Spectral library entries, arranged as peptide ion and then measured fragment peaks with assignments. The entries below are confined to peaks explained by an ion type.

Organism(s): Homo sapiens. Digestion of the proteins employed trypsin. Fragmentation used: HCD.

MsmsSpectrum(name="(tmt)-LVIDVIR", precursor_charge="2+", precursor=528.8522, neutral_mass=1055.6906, peak_list=[(112.0875,8,"Imm-R-NH3"),(158.0923,13,"y(1)-NH3"),(175.1189,100,"y(1)"),(230.1701,83,"tag ion"),(271.1762,20,"y(2)-NH3"),(288.2036,11,"y(2)"),(315.2594,28,"a(1)"),(328.1861,15,"internal VID"),(343.2542,33,"b(1)"),(387.2712,30,"y(3)"),(442.3230,26,"b(2)"),(555.4038,13,"b(3)"),(670.4327,52,"b(4)")])
Confidence: confident

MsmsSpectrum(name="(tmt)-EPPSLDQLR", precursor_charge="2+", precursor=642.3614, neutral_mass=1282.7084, peak_list=[(101.0718,8,"Imm-Q"),(158.0921,18,"y(1)-NH3"),(175.1187,34,"y(1)"),(230.1702,100,"tag ion"),(331.2173,35,"a(1)"),(359.2125,36,"b(1)"),(416.2612,13,"y(3)"),(456.2657,9,"b(2)"),(510.2546,8,"internal PPSLD"),(828.4518,13,"y(7)"),(925.5089,12,"y(8)")])
Confidence: probable